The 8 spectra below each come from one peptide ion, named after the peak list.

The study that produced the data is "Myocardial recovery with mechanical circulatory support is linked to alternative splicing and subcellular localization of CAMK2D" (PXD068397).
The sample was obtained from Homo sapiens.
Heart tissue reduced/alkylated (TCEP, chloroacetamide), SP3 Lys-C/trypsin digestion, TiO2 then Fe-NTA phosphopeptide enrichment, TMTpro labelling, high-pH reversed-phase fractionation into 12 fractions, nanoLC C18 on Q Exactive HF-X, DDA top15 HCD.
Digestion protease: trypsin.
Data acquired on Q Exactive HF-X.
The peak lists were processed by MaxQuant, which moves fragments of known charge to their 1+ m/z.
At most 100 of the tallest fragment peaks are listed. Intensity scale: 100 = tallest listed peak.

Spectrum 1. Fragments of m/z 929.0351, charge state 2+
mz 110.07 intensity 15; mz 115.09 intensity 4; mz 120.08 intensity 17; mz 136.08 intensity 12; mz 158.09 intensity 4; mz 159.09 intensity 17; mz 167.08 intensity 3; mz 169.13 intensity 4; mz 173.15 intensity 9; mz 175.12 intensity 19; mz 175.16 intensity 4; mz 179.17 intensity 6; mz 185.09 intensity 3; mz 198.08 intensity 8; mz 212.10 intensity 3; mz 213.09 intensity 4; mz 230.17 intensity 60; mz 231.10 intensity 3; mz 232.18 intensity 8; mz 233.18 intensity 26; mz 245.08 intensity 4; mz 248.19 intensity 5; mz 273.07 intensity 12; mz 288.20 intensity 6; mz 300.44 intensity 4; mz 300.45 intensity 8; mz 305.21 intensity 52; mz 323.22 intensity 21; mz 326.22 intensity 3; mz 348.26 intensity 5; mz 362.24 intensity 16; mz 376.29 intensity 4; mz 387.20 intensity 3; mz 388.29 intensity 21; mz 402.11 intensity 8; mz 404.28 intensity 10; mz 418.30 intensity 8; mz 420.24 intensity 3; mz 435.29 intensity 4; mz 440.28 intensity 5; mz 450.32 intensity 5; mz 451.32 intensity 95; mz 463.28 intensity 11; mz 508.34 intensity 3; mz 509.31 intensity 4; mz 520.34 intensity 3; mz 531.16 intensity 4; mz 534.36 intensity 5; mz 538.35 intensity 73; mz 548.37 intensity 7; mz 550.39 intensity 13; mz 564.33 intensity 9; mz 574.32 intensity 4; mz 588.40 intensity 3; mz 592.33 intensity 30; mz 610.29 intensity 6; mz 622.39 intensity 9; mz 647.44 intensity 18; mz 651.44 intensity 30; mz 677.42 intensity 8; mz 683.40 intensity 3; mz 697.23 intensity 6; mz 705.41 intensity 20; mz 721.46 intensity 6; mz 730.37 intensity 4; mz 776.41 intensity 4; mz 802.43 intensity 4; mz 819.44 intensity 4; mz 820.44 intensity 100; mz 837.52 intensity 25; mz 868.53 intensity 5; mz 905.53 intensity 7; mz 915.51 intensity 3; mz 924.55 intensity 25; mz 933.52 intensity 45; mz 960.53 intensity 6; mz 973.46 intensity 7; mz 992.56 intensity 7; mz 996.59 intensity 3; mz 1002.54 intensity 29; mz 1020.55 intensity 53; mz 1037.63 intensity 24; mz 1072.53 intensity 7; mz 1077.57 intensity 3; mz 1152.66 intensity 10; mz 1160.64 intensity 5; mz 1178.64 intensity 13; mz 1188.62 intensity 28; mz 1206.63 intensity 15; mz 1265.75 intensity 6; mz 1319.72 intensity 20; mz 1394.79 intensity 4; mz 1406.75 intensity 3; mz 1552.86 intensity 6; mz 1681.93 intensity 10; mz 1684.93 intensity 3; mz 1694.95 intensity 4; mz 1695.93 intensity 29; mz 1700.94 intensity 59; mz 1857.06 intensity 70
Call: [TMTpro]-GTELDLSWISK[TMTpro] (99%)
Theoretical neutral mass: 1856.0541 Da | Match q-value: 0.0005 | Protein match: Deoxyribose-phosphate aldolase (DERA, Q9Y315) | Species: Homo sapiens
Peak assignments:
820.44 b5+
451.32 y1+
538.35 y2+
1857.06 precursor+
1020.55 b7+
305.21 whole tag
933.52 b6+
592.33 b3+
651.44 y3+
1002.54 b7-H2O+
1188.62 b8-H2O+
924.55 y5+
837.52 y4+
1037.63 y6+
705.41 b4+
1319.72 b9+
159.09 immonium W
362.24 b1+
1206.63 b8+
1178.64 a8+
463.28 b2+
1152.66 y7+
564.33 a3+
677.42 a4+
905.53 a6+
992.56 a7+
1265.75 y8+
435.29 a2+
802.43 b5-H2O+
574.32 b3-H2O+
213.09 internal-TE-H2O
1394.79 y9+
231.10 internal-TE
520.34 y2-H2O+
387.20 internal-LSW
1406.75 b10+
915.51 b6-H2O+

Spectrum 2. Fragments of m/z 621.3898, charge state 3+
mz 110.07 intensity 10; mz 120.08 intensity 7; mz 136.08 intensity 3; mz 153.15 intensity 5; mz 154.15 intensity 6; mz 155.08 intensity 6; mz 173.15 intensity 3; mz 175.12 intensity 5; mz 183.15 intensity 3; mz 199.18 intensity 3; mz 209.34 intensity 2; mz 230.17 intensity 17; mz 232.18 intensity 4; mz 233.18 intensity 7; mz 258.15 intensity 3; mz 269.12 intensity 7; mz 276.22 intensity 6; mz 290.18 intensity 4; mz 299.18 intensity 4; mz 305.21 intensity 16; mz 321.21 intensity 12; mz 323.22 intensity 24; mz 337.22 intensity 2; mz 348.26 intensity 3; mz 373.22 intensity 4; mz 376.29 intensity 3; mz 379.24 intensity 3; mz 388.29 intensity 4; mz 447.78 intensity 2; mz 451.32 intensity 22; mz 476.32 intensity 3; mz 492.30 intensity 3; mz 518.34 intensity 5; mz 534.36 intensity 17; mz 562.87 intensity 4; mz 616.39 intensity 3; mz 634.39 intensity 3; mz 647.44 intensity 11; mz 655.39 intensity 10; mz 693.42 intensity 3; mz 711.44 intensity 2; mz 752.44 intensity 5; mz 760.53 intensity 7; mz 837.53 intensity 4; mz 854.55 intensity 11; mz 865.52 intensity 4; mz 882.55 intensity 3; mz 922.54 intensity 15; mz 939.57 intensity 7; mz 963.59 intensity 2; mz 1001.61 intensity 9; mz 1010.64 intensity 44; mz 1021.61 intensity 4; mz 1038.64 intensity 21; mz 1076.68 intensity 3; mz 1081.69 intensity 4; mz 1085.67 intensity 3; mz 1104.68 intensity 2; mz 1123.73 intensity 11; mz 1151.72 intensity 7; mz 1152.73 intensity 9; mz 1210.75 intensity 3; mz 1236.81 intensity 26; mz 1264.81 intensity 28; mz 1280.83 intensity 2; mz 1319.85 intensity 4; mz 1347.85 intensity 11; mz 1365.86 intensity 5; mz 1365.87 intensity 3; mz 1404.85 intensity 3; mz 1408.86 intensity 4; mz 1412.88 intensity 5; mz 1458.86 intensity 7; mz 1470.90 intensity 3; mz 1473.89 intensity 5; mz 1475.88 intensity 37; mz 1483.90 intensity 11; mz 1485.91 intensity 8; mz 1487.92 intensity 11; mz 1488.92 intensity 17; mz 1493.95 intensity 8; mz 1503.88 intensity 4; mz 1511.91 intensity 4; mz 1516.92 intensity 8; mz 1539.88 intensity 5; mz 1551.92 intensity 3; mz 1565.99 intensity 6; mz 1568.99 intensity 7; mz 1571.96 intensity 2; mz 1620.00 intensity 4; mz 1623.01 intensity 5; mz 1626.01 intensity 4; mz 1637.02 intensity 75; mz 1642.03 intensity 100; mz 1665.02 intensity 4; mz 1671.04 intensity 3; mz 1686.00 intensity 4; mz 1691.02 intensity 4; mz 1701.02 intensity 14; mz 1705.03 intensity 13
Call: [TMTpro]-GRPGPIGVLLM[Oxidation]K[TMTpro] (99%)
Theoretical neutral mass: 1861.1469 Da | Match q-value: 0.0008 | Protein match: Tight junction protein 2 (TJP2, Q9UDY2) | Species: Homo sapiens
Peak assignments:
1010.64 a8+
1264.81 b10+
1236.81 a10+
451.32 y1+
1038.64 b8+
534.36 y2-CH4SO+
305.21 whole tag
922.54 b7-NH3+
1483.90 y11-NH3+
1123.73 a9+
1347.85 b11-CH4SO+
647.44 y3-CH4SO+
854.55 a6+
655.39 b4-NH3+
1152.73 b9+ M+1
1151.72 b9+
939.57 b7+
760.53 y4-CH4SO+
518.34 b2+
752.44 b5-NH3+
1021.61 b8-NH3+
865.52 b6-NH3+
882.55 b6+
1076.68 y7-NH3+
711.44 y3+
963.59 y6-NH3+
1280.83 y10-CH4SO+

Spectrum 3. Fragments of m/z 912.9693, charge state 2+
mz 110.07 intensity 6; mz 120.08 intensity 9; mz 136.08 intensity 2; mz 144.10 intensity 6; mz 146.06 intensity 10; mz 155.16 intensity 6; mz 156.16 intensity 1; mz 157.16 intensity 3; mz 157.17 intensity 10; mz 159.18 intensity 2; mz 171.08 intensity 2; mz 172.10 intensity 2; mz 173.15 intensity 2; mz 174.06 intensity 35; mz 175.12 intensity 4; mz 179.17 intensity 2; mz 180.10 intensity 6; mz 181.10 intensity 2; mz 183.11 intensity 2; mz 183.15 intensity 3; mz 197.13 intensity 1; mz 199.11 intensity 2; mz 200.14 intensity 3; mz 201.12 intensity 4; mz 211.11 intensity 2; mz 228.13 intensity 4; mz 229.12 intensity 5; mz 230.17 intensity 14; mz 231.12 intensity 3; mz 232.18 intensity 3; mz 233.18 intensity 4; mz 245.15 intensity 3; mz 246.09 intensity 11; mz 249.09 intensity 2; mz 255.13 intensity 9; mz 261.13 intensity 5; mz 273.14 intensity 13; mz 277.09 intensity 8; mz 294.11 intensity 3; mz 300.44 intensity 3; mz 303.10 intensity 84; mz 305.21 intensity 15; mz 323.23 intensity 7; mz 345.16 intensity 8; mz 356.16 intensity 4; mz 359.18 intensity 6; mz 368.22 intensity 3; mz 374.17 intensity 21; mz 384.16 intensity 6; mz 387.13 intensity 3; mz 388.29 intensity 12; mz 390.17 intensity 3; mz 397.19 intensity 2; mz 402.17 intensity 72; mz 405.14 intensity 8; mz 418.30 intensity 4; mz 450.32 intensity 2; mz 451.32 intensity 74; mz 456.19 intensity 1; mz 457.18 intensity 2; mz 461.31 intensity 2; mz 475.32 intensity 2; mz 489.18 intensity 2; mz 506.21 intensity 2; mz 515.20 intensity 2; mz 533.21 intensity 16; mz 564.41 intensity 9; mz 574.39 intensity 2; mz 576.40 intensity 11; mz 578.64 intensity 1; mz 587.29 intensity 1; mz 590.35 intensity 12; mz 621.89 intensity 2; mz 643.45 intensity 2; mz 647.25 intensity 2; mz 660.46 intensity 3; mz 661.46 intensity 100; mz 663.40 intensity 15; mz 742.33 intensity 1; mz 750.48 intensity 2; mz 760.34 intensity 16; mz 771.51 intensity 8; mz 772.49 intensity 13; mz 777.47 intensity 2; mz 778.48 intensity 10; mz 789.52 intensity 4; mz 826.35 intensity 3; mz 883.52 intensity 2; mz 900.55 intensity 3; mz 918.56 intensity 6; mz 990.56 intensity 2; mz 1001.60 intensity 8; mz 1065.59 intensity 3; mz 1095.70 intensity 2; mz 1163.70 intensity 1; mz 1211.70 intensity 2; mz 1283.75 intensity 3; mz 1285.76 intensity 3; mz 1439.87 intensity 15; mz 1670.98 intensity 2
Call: [Acetyl]-MEVMNLM[Oxidation]EQPIK[TMTpro] (99%)
Theoretical neutral mass: 1823.9156 Da | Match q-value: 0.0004 | Protein match: Junction plakoglobin (JUP, P14923) | Species: Homo sapiens
Peak assignments:
661.46 y3+
303.10 b2+
451.32 y1+
402.17 b3+
174.06 b1+
374.17 a3+
533.21 b4+
760.34 b6+
305.21 whole tag
772.49 y4-NH3+
246.09 internal-MN
146.06 a1+
564.41 y2+
771.51 y4-H2O+
277.09 internal-M[Oxidation]E
345.16 internal-VMN
1001.60 y6-CH4SO+
405.14 internal-M[Oxidation]EQ
359.18 internal-MNL
384.16 b3-H2O+
918.56 y5+
261.13 internal-LM[Oxidation]
229.12 internal-EV
228.13 internal-NL
789.52 y4+
201.12 internal-EV-CO
231.12 internal-VM
900.55 y5-H2O+
1065.59 y6+
387.13 internal-M[Oxidation]EQ-H2O
390.17 internal-LM[Oxidation]E
200.14 internal-NL-CO
647.25 b5+
249.09 internal-M[Oxidation]E-CO
506.21 internal-MNLM[Oxidation]
643.45 y3-H2O+
211.11 internal-EV-H2O
515.20 b4-H2O+
742.33 b6-H2O+

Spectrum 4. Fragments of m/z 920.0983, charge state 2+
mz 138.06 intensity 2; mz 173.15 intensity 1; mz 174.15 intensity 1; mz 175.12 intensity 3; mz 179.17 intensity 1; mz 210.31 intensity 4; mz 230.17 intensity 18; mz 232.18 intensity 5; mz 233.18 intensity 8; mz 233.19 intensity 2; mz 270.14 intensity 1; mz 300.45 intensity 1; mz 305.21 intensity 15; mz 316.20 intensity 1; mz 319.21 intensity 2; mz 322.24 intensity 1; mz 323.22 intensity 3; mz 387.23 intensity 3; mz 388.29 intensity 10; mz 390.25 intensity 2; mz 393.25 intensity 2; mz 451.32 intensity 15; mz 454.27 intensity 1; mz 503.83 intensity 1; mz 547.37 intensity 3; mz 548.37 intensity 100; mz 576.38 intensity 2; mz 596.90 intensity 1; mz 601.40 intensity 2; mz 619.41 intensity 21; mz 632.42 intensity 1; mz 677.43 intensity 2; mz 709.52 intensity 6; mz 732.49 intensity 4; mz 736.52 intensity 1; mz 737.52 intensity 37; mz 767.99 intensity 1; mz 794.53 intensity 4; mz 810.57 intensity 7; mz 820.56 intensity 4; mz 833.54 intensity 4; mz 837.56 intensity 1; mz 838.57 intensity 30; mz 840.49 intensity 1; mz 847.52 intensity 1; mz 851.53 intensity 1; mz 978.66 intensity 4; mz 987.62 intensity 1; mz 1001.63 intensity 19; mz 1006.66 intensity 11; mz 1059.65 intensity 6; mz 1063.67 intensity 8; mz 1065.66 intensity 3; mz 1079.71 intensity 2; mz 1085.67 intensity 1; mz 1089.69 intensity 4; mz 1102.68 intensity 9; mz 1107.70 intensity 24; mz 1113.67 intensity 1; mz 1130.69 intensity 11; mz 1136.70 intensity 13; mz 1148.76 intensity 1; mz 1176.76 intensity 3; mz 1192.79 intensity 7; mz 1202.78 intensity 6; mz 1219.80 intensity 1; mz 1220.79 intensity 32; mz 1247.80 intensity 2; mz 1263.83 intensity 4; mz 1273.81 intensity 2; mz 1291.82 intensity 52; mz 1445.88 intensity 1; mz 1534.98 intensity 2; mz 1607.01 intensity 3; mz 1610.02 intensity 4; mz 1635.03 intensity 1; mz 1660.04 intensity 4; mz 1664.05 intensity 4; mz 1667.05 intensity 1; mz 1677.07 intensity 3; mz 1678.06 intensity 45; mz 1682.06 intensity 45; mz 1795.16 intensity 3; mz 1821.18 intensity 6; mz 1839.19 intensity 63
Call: [TMTpro]-K[TMTpro]TPATLAPK[TMTpro] (99%)
Theoretical neutral mass: 1838.1811 Da | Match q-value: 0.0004 | Protein match: Nascent polypeptide-associated complex subunit alpha, muscle-specific form (NACA, E9PAV3) | Species: Homo sapiens
Peak assignments:
548.37 y2+
1839.19 precursor+
1291.82 b7+
737.52 b1+
1220.79 b6+
838.57 b2+
1107.70 b5+
619.41 y3+
1001.63 y7+
305.21 whole tag
451.32 y1+
1006.66 b4+
1102.68 y8+
1192.79 a6+
810.57 a2+
1202.78 b6-H2O+
709.52 a1+
978.66 a4+
732.49 y4+
1263.83 a7+
833.54 y5+
1089.69 b5-H2O+
820.56 b2-H2O+
1079.71 a5+
1273.81 b7-H2O+
601.40 y3-H2O+
503.83 b4++
270.14 internal-TPA
454.27 internal-PATLA

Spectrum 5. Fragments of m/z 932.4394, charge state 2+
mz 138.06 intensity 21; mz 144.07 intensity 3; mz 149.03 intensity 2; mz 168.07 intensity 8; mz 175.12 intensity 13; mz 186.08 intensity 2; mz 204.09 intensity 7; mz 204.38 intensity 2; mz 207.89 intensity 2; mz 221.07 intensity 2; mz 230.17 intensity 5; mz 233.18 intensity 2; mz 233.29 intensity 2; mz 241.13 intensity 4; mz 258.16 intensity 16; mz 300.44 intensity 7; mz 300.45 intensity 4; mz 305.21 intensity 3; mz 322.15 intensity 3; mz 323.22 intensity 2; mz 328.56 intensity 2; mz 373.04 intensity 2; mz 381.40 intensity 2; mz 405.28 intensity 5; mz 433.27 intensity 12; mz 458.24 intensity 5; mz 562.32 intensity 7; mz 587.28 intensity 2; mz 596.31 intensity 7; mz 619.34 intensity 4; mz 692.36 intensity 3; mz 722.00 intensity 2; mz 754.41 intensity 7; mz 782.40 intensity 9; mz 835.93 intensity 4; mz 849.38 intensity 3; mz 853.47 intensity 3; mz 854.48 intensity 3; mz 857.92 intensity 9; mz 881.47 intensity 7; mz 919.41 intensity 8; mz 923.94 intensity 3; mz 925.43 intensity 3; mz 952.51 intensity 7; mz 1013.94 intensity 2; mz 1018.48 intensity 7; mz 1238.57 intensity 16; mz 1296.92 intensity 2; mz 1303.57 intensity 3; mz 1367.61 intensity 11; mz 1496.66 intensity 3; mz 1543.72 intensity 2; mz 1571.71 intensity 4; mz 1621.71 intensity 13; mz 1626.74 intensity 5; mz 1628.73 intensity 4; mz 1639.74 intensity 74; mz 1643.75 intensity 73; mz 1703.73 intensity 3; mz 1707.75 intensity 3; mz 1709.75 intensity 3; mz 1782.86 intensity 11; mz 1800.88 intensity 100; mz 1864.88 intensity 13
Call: [TMTpro]-QEGYVASSSEAEM[Oxidation]R (90%)
Theoretical neutral mass: 1862.8641 Da | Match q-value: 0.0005 | Protein match: Titin (TTN, Q8WZ42) | Species: Homo sapiens
Peak assignments:
1238.57 y12-CH4SO+
258.16 y2-CH4SO+
175.12 y1+
433.27 b1+
1367.61 y13-CH4SO+
782.40 b4+
919.41 y9-CH4SO+
881.47 b5+
562.32 b2+
952.51 b6+
1018.48 y10-CH4SO+
754.41 a4+
405.28 a1+
458.24 y4-CH4SO+
619.34 b3+
305.21 whole tag
854.48 a5+ M+1
853.47 a5+
322.15 y2+
587.28 y5-CH4SO+

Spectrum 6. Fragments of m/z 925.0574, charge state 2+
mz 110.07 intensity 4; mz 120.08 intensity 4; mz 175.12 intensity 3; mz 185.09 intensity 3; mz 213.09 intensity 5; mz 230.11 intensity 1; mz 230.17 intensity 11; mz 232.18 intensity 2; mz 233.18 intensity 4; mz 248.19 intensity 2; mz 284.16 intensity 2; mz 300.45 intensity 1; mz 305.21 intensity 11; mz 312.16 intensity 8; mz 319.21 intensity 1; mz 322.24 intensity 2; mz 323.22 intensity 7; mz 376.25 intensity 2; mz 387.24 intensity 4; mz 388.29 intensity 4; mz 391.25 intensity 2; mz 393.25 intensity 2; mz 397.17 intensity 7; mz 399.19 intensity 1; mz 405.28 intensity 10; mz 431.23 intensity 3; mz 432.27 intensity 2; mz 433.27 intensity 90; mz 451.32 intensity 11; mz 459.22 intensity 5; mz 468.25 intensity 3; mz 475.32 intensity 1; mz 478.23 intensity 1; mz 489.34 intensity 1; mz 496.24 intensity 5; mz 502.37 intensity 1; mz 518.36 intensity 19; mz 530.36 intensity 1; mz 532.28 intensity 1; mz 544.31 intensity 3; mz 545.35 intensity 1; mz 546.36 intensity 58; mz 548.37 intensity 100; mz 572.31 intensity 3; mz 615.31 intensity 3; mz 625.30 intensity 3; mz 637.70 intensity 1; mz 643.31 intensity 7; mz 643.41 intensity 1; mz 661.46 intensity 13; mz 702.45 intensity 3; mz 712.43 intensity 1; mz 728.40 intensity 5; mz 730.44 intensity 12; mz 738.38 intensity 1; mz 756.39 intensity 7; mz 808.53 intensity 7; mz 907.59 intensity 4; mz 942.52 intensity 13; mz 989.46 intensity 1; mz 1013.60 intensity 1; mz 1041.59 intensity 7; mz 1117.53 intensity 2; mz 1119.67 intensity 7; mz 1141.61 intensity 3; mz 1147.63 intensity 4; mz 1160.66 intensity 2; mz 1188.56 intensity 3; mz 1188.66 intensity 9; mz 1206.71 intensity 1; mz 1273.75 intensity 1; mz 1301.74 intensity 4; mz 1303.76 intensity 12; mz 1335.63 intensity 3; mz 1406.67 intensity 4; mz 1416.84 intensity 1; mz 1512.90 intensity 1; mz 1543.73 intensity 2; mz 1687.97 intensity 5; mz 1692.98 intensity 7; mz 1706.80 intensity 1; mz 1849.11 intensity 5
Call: [TMTpro]-QIPSPDVFLPK[TMTpro] (99%)
Theoretical neutral mass: 1848.1006 Da | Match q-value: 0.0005 | Protein match: Plasma membrane calcium-transporting ATPase 4 (ATP2B4, P23634) | Species: Homo sapiens
Peak assignments:
548.37 y2+
433.27 b1+
546.36 b2+
518.36 a2+
661.46 y3+
942.52 b6+
1303.76 y9+
730.44 b4+
451.32 y1+
305.21 whole tag
405.28 a1+
1188.66 b8+
312.16 internal-PDV
1041.59 b7+
1119.67 y7+
808.53 y4+
643.31 internal-PSPDVF
397.17 internal-PSPD
496.24 internal-PSPDV
459.22 internal-PDVF
1849.11 precursor+
213.09 internal-PD
1301.74 b9+
907.59 y5+
120.08 immonium F
572.31 internal-PDVFL
185.09 internal-PS
702.45 a4+
1160.66 a8+
712.43 b4-H2O+
1416.84 y10+
643.41 b3+
530.36 y2-H2O+
399.19 internal-SPDV
1013.60 a7+
1273.75 a9+
1206.71 y8+

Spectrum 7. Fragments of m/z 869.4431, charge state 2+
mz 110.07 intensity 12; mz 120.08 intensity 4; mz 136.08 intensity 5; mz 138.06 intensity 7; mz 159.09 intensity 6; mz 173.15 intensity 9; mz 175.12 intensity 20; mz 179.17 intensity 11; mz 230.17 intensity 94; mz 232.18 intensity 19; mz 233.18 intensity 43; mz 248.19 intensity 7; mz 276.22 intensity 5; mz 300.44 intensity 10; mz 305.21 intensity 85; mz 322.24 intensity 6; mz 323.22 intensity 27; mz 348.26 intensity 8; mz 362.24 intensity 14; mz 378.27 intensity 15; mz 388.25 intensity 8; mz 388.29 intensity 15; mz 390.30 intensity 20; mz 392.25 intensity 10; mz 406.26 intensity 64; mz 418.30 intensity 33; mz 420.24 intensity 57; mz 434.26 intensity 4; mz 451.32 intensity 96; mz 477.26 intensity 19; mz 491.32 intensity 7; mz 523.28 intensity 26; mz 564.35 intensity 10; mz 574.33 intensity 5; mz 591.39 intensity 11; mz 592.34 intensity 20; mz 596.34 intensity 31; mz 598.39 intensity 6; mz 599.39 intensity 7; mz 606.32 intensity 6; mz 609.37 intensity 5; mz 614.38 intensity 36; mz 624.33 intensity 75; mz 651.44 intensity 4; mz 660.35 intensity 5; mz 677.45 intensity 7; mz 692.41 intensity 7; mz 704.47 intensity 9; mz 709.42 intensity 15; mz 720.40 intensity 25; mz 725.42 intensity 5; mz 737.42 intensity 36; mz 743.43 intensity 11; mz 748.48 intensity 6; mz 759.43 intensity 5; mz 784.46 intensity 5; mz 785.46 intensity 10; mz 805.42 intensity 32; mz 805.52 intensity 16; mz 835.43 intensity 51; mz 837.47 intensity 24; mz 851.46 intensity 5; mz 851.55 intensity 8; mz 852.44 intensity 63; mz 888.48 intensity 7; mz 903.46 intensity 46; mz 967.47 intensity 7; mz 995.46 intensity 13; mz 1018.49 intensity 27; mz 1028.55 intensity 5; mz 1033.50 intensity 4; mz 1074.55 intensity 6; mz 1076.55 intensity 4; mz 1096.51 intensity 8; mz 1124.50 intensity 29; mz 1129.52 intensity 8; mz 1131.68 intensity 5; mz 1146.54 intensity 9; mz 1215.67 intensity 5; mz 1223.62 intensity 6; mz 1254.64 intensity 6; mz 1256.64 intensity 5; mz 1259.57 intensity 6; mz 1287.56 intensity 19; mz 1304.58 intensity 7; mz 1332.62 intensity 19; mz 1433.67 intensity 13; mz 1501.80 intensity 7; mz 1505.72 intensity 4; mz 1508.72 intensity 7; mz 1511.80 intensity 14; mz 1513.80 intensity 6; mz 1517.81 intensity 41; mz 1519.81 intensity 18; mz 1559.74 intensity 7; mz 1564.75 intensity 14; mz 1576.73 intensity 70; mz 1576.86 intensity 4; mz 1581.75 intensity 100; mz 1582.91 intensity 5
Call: [TMTpro]-TWQDC[Carbamidomethyl]EYK[TMTpro] (99%)
Theoretical neutral mass: 1736.8689 Da | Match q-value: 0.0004 | Protein match: Kininogen-1 (KNG1, P01042) | Species: Homo sapiens
Peak assignments:
451.32 y1+
305.21 whole tag
406.26 b1+
835.43 b4+
903.46 y4+
614.38 y2+
1124.50 b6+
1018.49 y5+
720.40 b3+
592.34 b2+
1332.62 y7+
1287.56 b7+
378.27 a1+
995.46 b5+
743.43 y3+
564.35 a2+
1146.54 y6+
1096.51 a6+
1129.52 y6-NH3+
967.47 a5+
692.41 a3+
159.09 immonium W
1259.57 a7+
574.33 b2-H2O+
136.08 immonium Y
725.42 y3-H2O+

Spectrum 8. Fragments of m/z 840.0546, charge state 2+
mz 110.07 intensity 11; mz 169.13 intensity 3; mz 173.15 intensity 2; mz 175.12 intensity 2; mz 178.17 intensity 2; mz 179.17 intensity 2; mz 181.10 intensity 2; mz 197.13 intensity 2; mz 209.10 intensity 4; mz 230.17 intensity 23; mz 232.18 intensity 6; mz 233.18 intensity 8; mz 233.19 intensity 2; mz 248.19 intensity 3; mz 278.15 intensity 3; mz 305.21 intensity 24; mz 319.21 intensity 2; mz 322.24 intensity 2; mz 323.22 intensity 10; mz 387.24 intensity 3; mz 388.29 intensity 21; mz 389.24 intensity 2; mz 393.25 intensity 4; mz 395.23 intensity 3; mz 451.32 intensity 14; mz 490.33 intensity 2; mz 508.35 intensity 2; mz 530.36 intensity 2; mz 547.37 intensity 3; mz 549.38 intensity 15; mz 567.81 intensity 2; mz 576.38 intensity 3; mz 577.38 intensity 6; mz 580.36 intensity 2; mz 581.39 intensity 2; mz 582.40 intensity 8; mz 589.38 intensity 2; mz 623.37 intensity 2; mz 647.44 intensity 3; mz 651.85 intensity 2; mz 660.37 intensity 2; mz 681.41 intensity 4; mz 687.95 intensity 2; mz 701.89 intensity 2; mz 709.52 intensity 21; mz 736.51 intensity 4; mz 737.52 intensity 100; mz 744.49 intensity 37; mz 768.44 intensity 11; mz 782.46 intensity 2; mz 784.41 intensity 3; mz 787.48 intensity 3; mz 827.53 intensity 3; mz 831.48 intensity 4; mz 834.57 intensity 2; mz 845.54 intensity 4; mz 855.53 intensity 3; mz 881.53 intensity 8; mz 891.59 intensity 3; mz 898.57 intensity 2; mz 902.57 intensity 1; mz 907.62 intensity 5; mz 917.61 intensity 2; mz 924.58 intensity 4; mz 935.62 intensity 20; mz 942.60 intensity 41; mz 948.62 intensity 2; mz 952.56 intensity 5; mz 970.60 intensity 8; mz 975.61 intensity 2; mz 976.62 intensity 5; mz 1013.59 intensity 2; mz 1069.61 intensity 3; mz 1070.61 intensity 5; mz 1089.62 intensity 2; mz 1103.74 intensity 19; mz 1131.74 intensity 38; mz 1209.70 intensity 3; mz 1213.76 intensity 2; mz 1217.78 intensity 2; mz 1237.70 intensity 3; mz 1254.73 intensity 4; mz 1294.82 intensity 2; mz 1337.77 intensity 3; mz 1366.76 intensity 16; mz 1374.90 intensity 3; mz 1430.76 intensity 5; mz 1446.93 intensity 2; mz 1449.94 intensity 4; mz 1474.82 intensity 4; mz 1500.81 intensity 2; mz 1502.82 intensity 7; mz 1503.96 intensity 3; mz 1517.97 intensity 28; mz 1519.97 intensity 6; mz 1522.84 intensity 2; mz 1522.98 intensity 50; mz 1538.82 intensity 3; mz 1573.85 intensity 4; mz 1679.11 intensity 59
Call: [TMTpro]-K[TMTpro]PTPVPK[TMTpro] (99%)
Theoretical neutral mass: 1678.0963 Da | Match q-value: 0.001 | Protein match: Titin (TTN, Q8WZ42) | Species: Homo sapiens
Peak assignments:
737.52 b1+
1679.11 precursor+
942.60 y6+
1131.74 b5+
744.49 y4+
305.21 whole tag
709.52 a1+
935.62 b3+
1103.74 a5+
451.32 y1+
907.62 a3+
924.58 y6-H2O+
845.54 y5+
395.23 internal-PTPV
647.44 y3+
827.53 y5-H2O+
530.36 y2-H2O+
834.57 b2+
917.61 b3-H2O+